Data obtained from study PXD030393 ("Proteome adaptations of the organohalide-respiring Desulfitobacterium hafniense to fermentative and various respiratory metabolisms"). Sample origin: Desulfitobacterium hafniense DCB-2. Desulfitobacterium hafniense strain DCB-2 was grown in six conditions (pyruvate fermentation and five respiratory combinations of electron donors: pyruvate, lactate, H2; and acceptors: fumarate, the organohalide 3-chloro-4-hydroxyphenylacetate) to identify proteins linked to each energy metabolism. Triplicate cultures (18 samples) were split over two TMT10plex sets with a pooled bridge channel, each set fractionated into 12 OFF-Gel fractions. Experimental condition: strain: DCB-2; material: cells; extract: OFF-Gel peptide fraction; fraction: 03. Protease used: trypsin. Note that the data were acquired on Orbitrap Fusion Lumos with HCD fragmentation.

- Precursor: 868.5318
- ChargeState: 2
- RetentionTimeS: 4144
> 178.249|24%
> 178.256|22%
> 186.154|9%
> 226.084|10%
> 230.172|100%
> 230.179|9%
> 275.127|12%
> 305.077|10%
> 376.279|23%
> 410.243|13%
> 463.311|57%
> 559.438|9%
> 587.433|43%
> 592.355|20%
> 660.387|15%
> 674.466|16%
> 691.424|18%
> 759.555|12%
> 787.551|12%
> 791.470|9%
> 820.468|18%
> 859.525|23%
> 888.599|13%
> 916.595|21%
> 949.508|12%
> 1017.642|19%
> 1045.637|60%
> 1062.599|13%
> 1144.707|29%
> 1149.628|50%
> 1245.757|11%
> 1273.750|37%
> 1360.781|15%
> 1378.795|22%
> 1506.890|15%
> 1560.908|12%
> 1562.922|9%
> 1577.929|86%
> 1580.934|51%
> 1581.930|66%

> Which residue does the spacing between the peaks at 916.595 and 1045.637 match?
The step is 129.042; glutamate (E) has residue mass 129.043 and matches it.

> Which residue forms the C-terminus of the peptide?
The residue is lysine (K).

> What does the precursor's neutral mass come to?
The neutral mass is 1735.049 Da, from (m/z − 1.00728) × 2.

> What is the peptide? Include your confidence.
1. [TMT6plex]-K[TMT6plex]SLEEVESK[TMT6plex], 0.99

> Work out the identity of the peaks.
intact tag = 230.17, y1 = 376.28, y2 = 463.31, a1 = 559.44, b1 = 587.43, y3 = 592.36, b2 = 674.47, y4 = 691.42, a3 = 759.56, b3 = 787.55, y5 = 820.47, precursor-H2O²⁺ = 859.53, a4 = 888.60, b4 = 916.60, y6 = 949.51, a5 = 1017.64, b5 = 1045.64, y7 = 1062.60, b6 = 1144.71, y8 = 1149.63, a7 = 1245.76, b7 = 1273.75, b8 = 1360.78